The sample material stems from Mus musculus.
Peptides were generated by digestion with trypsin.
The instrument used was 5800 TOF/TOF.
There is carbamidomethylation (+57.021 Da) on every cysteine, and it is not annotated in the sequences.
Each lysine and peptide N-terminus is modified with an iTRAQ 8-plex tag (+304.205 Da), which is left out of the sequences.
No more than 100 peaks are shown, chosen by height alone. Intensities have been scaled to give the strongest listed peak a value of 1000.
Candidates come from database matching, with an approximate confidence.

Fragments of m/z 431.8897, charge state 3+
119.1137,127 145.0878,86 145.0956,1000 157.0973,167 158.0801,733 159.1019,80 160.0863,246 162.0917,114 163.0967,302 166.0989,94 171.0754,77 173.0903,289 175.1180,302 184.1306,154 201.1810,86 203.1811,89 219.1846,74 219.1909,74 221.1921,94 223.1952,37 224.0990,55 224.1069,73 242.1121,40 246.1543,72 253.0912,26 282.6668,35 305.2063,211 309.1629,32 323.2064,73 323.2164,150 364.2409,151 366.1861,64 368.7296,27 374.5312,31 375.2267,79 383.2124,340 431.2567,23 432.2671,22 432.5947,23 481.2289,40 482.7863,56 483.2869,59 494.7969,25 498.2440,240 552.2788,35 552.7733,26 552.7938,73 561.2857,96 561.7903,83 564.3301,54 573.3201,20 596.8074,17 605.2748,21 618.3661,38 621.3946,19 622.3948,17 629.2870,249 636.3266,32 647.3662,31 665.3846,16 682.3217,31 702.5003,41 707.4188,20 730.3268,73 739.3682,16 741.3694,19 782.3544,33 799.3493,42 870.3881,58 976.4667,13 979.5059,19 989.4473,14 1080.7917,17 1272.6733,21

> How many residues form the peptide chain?
The peptide is 9 residues long.

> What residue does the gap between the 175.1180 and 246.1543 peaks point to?
Gap of 71.0363 observed, consistent with residue mass 71.0371 for alanine (A).

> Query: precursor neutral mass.
1292.647 Da, which is the difference m/z − 1.00728 multiplied by 3.

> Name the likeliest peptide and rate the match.
TASTMDHAR [almost certain, 99%]

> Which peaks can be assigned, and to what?
reporter ion (119.11), y1 (175.12), y2 (246.15), y3-NH3 (366.19), y3 (383.21), y4 (498.24), b3 (564.33), y5 (629.29), b4-H2O (647.37), b4 (665.38), y6 (730.33), y7-H2O (799.35), y8-H2O (870.39)

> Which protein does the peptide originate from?
Myelin basic protein (Mbp, P04370), residues 149 to 157.

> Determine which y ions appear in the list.
y1, y2, y3, y4, y5 and y6.

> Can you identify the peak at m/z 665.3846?
It is b4 at m/z 665.3846: the first 4 residues (TAST), charge 1+.

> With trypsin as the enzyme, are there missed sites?
There are none.